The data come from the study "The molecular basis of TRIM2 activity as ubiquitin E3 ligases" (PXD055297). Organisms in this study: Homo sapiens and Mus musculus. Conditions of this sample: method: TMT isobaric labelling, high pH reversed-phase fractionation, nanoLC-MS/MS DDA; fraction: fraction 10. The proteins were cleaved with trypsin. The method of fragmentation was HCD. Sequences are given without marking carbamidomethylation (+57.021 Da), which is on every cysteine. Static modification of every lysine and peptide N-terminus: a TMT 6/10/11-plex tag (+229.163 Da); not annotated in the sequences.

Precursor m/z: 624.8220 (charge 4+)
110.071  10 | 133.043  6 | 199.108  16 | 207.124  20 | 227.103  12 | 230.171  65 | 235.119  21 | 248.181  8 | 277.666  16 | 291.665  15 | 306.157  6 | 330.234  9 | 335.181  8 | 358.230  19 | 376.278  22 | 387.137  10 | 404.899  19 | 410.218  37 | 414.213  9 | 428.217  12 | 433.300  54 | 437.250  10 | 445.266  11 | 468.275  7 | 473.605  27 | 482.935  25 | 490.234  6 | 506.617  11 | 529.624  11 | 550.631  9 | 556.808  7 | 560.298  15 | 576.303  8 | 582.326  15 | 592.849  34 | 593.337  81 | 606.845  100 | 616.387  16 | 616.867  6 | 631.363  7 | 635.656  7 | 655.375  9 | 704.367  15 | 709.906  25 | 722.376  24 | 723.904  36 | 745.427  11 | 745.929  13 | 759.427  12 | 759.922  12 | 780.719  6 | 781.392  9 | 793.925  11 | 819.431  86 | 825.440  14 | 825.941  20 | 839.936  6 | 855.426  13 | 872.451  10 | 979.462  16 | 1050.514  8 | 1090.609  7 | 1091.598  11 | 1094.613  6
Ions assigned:
- 606.845: b7^2+
- 819.431: y5
- 593.337: y3
- 230.171: intact tag
- 433.300: y2
- 410.218: y5^2+
- 723.904: b9^2+
- 482.935: b9^3+
- 722.376: y4
- 376.278: y1
- 235.119: internal PH
- 207.124: internal PH-28
- 404.899: b7^3+
- 358.230: b1
- 979.462: y6
- 199.108: internal PE-28
- 582.326: b3
- 704.367: y4-18
- 291.665: b3^2+
- 855.426: b6
- 227.103: internal PE
- 428.217: b6^2+
- 759.922: b10^2+ isotope
- 759.427: b10^2+
- 506.617: b10^3+
- 445.266: b2
- 387.137: internal CPE
- 110.071: immonium H
- 437.250: b8^3+
- 655.375: b8^2+
- 330.234: a1
- 335.181: b4^2+
- 1050.514: y7
- 576.303: y3-17
- 631.363: internal SGEK
- 133.043: immonium C(cam)
- 490.234: y6^2+
- 306.157: internal PHA
ID: QSHSGEKPHACPECGK (prob. 0.99)
Chemical formula: C96[13C]12H173N28[15N]3O32S2
Calculated monoisotopic mass: 2495.2618 Da
Error: -1.2 ppm
Matched intensity: 73%
Bond coverage: 14 of 15
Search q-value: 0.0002
Precursor neutral mass: 2495.259 Da
Residues whose order the peaks leave open: G5-E6